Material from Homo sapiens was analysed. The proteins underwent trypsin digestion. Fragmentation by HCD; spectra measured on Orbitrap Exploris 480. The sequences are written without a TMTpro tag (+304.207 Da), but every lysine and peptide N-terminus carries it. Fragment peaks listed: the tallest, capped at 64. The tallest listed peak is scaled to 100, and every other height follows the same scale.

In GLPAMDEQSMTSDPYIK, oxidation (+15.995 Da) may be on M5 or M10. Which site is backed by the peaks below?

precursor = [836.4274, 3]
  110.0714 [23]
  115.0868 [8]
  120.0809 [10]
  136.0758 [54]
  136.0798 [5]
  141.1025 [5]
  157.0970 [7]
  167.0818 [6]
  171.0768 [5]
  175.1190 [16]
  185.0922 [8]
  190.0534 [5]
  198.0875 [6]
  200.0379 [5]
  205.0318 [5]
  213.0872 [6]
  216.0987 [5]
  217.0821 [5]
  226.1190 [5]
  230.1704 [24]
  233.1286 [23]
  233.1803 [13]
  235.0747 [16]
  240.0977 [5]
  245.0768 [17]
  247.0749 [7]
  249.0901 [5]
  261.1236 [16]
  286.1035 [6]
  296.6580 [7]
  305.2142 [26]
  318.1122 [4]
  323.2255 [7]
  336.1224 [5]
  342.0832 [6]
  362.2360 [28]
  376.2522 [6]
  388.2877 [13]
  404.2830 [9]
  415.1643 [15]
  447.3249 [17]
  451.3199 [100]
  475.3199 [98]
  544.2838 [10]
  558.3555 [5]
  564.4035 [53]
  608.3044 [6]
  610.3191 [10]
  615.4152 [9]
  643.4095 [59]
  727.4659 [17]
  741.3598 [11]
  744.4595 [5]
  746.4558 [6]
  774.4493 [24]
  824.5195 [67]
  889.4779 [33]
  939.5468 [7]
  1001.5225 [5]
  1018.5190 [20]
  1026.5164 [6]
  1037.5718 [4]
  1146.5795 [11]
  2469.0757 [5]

Compatible with b5 at 774.4493, b6 at 889.4779 and b7 at 1018.5190: M10. Not compatible: M5. The modification sits at M10, so the peptide is GLPAMDEQSM[Oxidation]TSDPYIK.

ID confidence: 0.99
Peak labels: y1 = 451.3199; b2 = 475.3199; y4 = 824.5195; b4 = 643.4095; imm. Y = 136.0758; y2 = 564.4035; b6 = 889.4779; b1 = 362.2360; cleaved tag = 305.2142; b5 = 774.4493; internal-PY-CO = 233.1286; b7 = 1018.5190; a2 = 447.3249; internal-DE = 245.0768; y3 = 727.4659; internal-PY = 261.1236; internal-SM[Oxidation] = 235.0747; internal-PAMD = 415.1643; b8 = 1146.5795; a4 = 615.4152; internal-DP-CO = 185.0922; internal-MD = 247.0749; y5 = 939.5468; a5 = 746.4558; internal-DP = 213.0872; internal-QS-H2O = 198.0875; internal-DE-CO = 217.0821; internal-M[Oxidation]T = 249.0901; internal-SM[Oxidation]T = 336.1224; internal-QS = 216.0987; internal-AMD = 318.1122